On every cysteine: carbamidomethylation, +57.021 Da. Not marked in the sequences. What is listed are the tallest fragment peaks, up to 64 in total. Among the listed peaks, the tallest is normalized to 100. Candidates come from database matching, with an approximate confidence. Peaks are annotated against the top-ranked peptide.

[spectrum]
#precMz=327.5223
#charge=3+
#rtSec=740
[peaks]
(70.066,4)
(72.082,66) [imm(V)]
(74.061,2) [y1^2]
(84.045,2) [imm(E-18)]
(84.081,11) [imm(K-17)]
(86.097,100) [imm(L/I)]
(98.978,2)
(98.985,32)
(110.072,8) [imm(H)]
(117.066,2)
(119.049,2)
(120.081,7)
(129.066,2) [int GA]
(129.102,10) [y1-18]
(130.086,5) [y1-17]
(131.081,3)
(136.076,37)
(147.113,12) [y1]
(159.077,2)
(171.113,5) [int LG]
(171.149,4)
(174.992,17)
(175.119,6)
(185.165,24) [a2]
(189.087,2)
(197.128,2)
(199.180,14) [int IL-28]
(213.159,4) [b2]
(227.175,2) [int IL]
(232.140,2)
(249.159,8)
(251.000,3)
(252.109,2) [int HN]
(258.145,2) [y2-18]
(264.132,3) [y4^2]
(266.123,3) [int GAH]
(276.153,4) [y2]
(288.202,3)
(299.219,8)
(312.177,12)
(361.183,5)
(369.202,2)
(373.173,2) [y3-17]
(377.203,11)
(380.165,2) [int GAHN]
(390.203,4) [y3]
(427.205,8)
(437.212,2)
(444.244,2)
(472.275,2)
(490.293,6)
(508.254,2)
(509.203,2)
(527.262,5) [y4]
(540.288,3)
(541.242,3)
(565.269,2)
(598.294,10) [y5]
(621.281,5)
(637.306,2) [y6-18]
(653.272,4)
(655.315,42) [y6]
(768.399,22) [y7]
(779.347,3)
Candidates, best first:
* VILGAHNEK - confident, 99%
PTMs: none
Mass error: -0.0 ppm
Backbone bonds with an ion: 7 of 8
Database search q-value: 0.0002
Precursor neutral mass: 979.545 Da
Order not fixed by the main ion series: V1-I2

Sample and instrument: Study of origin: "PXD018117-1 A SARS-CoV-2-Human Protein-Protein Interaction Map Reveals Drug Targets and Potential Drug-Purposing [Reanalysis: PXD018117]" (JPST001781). Affinity-purification mass spectrometry was used to map physical interactions between 26 SARS-CoV-2 proteins, used as baits, and human host proteins in cultured human cells, to find druggable host factors. The protease here was trypsin. Tandem mass spectra were obtained on Q Exactive Plus.